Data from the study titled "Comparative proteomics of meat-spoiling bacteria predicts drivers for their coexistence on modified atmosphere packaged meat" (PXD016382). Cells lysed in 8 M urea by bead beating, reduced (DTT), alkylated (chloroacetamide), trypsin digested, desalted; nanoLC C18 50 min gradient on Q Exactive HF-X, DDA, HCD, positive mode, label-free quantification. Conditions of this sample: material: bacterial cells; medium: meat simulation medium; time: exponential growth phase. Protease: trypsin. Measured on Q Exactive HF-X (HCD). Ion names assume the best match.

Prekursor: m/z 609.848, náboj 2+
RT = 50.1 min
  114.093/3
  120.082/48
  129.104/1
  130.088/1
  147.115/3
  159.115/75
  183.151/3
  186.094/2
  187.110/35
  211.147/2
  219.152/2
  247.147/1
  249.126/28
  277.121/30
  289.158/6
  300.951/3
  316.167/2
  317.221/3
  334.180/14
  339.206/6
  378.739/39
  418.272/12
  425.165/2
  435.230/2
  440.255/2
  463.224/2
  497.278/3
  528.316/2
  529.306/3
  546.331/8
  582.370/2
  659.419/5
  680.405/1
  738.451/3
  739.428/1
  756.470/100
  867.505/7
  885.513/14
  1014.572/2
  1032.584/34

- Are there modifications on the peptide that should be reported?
  None to report.

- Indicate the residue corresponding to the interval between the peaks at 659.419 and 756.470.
  The two peaks differ by 97.051; this matches proline (P), residue mass 97.053.

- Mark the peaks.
  y1 +K (147.115), y3 +GI (317.221), y4 +T (418.272), y5 +Q (546.331), y6 +L (659.419), y7 +P (756.470), y7^2 (378.739), y8 +E (885.513), y9 +F (1032.584), b2 +SV (187.110), b3 +F (334.180), b4 +E (463.224), y1-H2O (129.104), y1-NH3 (130.088), y5-H2O (528.316), y5-NH3 (529.306), y8-H2O (867.505), y9-H2O (1014.572), b3-H2O (316.167), a2 (159.115), a4 (435.230), internal-PL-CO (183.151), internal-PL (211.147), internal-VF-CO (219.152), internal-VF (247.147), internal-FE-CO (249.126), internal-FE (277.121), internal-PLQ (339.206), internal-PLQT (440.255), internal-PLQTG (497.278), immonium F (120.082)

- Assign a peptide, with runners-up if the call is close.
  * SVFEPLQTGIK (very strong, 99%)